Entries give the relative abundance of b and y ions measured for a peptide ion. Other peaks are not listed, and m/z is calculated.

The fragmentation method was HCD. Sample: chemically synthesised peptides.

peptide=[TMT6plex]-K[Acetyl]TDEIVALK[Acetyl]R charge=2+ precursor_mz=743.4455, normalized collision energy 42
Masse 175.119 Int. 90 y(1), Masse 345.224 Int. 18 y(2), Masse 400.276 Int. 50 b(1), Masse 429.742 Int. 4 b(5)^2, Masse 458.309 Int. 10 y(3),
Masse 479.276 Int. 4 b(6)^2, Masse 501.323 Int. 13 b(2), Masse 529.346 Int. 17 y(4), Masse 616.350 Int. 57 b(3), Masse 628.414 Int. 13 y(5),
Masse 741.498 Int. 23 y(6), Masse 745.393 Int. 100 b(4), Masse 858.477 Int. 75 b(5), Masse 870.541 Int. 55 y(7), Masse 957.545 Int. 41 b(6),
Masse 985.568 Int. 13 y(8), Masse 1028.583 Int. 30 b(7), Masse 1086.615 Int. 26 y(9), Masse 1141.667 Int. 5 b(8)

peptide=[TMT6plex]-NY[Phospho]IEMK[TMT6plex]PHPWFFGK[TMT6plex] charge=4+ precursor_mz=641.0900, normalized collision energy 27
Masse 376.276 Int. 10 y(1), Masse 433.297 Int. 18 y(2), Masse 505.787 Int. 67 y(6)^2, Masse 517.931 Int. 14 b(8)^3, Masse 534.650 Int. 2 y(9)^3,
Masse 550.282 Int. 6 b(9)^3, Masse 578.330 Int. 7 y(10)^3, Masse 580.366 Int. 31 y(3), Masse 612.309 Int. 40 b(10)^3, Masse 621.344 Int. 18 y(11)^3,
Masse 622.843 Int. 8 y(8)^2, Masse 659.338 Int. 31 b(6)^2, Masse 661.332 Int. 31 b(11)^3, Masse 710.354 Int. 14 b(12)^3, Masse 727.434 Int. 37 y(4),
Masse 776.393 Int. 100 b(8)^2, Masse 829.369 Int. 3 b(4), Masse 913.513 Int. 3 y(5)

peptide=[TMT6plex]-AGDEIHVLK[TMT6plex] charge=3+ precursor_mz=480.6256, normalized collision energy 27
Masse 363.247 Int. 31 y(4)^2, Masse 376.276 Int. 23 y(1), Masse 419.789 Int. 16 y(5)^2, Masse 426.724 Int. 100 b(6)^2, Masse 473.256 Int. 11 b(3),
Masse 476.258 Int. 35 b(7)^2, Masse 484.311 Int. 5 y(6)^2, Masse 489.360 Int. 75 y(2), Masse 532.801 Int. 5 b(8)^2, Masse 588.428 Int. 43 y(3),
Masse 602.298 Int. 26 b(4), Masse 715.382 Int. 37 b(5), Masse 725.487 Int. 4 y(4), Masse 852.441 Int. 2 b(6)

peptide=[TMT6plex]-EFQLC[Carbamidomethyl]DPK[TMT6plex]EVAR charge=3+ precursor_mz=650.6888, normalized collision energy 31
Masse 175.119 Int. 5 y(1), Masse 345.224 Int. 3 y(3), Masse 359.213 Int. 4 b(1), Masse 464.793 Int. 100 y(6)^2, Masse 506.281 Int. 2 b(2),
Masse 634.340 Int. 5 b(3), Masse 658.863 Int. 1 y(9)^2, Masse 738.900 Int. 2 b(8)^2, Masse 747.424 Int. 4 b(4), Masse 796.427 Int. 4 y(11)^2,
Masse 803.421 Int. 5 b(9)^2, Masse 852.955 Int. 3 b(10)^2, Masse 888.474 Int. 6 b(11)^2, Masse 928.578 Int. 2 y(6), Masse 1022.481 Int. 42 b(6)

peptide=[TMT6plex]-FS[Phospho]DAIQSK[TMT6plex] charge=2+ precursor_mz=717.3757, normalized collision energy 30
Masse 376.276 Int. 62 y(1), Masse 377.239 Int. 33 b(1), Masse 463.308 Int. 38 y(2), Masse 544.237 Int. 13 b(2), Masse 591.366 Int. 54 y(3),
Masse 659.264 Int. 56 b(3), Masse 704.450 Int. 37 y(4), Masse 730.301 Int. 16 b(4), Masse 775.488 Int. 100 y(5), Masse 843.385 Int. 27 b(5),
Masse 890.514 Int. 56 y(6)

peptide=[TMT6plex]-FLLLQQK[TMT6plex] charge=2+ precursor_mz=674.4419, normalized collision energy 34
Masse 376.276 Int. 49 y(1), Masse 377.239 Int. 89 b(1), Masse 486.326 Int. 4 y(6)^2, Masse 490.323 Int. 92 b(2), Masse 504.334 Int. 54 y(2),
Masse 603.407 Int. 100 b(3), Masse 632.393 Int. 80 y(3), Masse 716.491 Int. 61 b(4), Masse 745.477 Int. 86 y(4), Masse 844.549 Int. 40 b(5),
Masse 858.561 Int. 68 y(5), Masse 971.645 Int. 62 y(6), Masse 972.608 Int. 28 b(6)

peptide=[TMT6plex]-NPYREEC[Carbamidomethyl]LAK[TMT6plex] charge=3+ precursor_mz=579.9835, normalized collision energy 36
Masse 344.213 Int. 86 b(1), Masse 360.717 Int. 4 y(4)^2, Masse 376.276 Int. 97 y(1), Masse 380.719 Int. 18 b(4)^2, Masse 441.266 Int. 6 b(2),
Masse 445.240 Int. 4 b(5)^2, Masse 447.313 Int. 95 y(2), Masse 509.761 Int. 33 b(6)^2, Masse 560.397 Int. 44 y(3), Masse 567.811 Int. 3 y(7)^2,
Masse 589.777 Int. 11 b(7)^2, Masse 604.329 Int. 27 b(3), Masse 646.319 Int. 13 b(8)^2, Masse 649.342 Int. 4 y(8)^2, Masse 681.837 Int. 16 b(9)^2,
Masse 697.869 Int. 100 y(9)^2, Masse 720.428 Int. 50 y(4), Masse 849.470 Int. 16 y(5), Masse 978.513 Int. 20 y(6), Masse 1018.516 Int. 5 b(6),
Masse 1178.546 Int. 4 b(7), Masse 1362.667 Int. 7 b(9)

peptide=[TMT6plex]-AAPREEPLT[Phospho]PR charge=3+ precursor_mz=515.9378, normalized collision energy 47
Masse 175.119 Int. 66 y(1), Masse 272.172 Int. 100 y(2), Masse 301.207 Int. 21 b(1), Masse 313.203 Int. 13 b(4)^2, Masse 372.244 Int. 49 b(2),
Masse 377.724 Int. 7 b(5)^2, Masse 442.245 Int. 31 b(6)^2, Masse 469.297 Int. 3 b(3), Masse 490.772 Int. 14 b(7)^2, Masse 547.314 Int. 4 b(8)^2,
Masse 566.270 Int. 1 y(4)

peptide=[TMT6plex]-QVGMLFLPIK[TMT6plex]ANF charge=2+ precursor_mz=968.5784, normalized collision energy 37
Masse 358.229 Int. 100 b(1), Masse 457.297 Int. 34 b(2), Masse 514.319 Int. 34 b(3), Masse 645.359 Int. 49 b(4), Masse 708.424 Int. 28 y(4),
Masse 758.443 Int. 51 b(5), Masse 793.499 Int. 23 b(10)^2, Masse 821.508 Int. 3 y(5), Masse 829.017 Int. 10 b(11)^2, Masse 886.039 Int. 10 b(12)^2,
Masse 905.512 Int. 53 b(6), Masse 918.561 Int. 73 y(6), Masse 1018.596 Int. 38 b(7), Masse 1031.645 Int. 15 y(7), Masse 1115.648 Int. 1 b(8),
Masse 1178.714 Int. 9 y(8), Masse 1228.733 Int. 5 b(9), Masse 1291.798 Int. 4 y(9), Masse 1422.838 Int. 1 y(10), Masse 1479.859 Int. 5 y(11),
Masse 1578.928 Int. 3 y(12)

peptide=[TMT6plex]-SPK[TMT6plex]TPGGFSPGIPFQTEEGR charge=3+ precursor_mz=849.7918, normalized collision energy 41
Masse 175.119 Int. 30 y(1), Masse 232.140 Int. 60 y(2), Masse 317.202 Int. 72 b(1), Masse 361.183 Int. 40 y(3), Masse 386.260 Int. 38 b(3)^2,
Masse 436.784 Int. 30 b(4)^2, Masse 482.230 Int. 5 y(8)^2, Masse 490.226 Int. 12 y(4), Masse 513.821 Int. 18 b(6)^2, Masse 542.332 Int. 48 b(7)^2,
Masse 591.273 Int. 25 y(5), Masse 615.866 Int. 47 b(8)^2, Masse 659.382 Int. 55 b(9)^2, Masse 707.908 Int. 4 b(10)^2, Masse 719.332 Int. 21 y(6),
Masse 736.419 Int. 60 b(11)^2, Masse 771.513 Int. 14 b(3), Masse 792.961 Int. 9 b(12)^2, Masse 866.400 Int. 26 y(7), Masse 872.561 Int. 16 b(4),
Masse 963.453 Int. 100 y(8), Masse 1076.537 Int. 5 y(9), Masse 1083.656 Int. 6 b(7), Masse 1116.087 Int. 3 y(19)^2, Masse 1133.559 Int. 12 y(10),
Masse 1230.611 Int. 23 y(11), Masse 1471.831 Int. 2 b(11), Masse 1675.807 Int. 3 y(16)